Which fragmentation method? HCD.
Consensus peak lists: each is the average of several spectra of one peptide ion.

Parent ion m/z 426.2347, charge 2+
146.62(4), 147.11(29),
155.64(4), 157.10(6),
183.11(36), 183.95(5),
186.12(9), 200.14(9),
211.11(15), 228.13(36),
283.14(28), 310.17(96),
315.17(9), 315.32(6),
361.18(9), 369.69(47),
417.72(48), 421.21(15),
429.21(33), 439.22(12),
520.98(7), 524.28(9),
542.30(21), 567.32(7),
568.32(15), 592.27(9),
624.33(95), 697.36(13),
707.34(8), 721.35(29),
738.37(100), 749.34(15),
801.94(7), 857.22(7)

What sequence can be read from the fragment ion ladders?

At charge 2+, a precursor m/z of 426.2347 gives a neutral mass of 850.455 Da.

y series, C-terminal end first, starting from the mass of water plus a proton (19.018):
y1 147.11: +128.09 = K
y2 310.17: +163.06 = Y
y3 439.22: +129.05 = E
y4 567.32: +128.10 = K
y5 624.33: +57.01 = G
y6 738.37: +114.04 = N
The gap from the last y ion to the whole peptide (MH+) is 113.09, which corresponds to L/I

b ladder, read from the N-terminal end, beginning with a proton (1.007):
b2 228.13: +227.12 = maybe A + R, or L/I + N, or Q + V; order not shown
b? 542.30: +314.17 = maybe K + W; order not shown
Difference between MH+ less water and the last b ion: 291.15 = maybe K + Y; order not shown

matched_peptide = LNGKEYK; calculated_mass = 850.455 Da. Telling L from I takes more than these masses.

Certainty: 99%
Annotated peaks:
147.11  y1
186.12  int GK
200.14  a2
211.11  b2-NH3
228.13  b2
310.17  y2
315.17  int GKE
361.18  y6-NH3^2+
369.69  y6^2+
417.72  parent-NH3^2+
421.21  y3-H2O
429.21  int NGKE
439.22  y3
524.28  b5-H2O
542.30  b5
567.32  y4
624.33  y5
721.35  y6-NH3
738.37  y6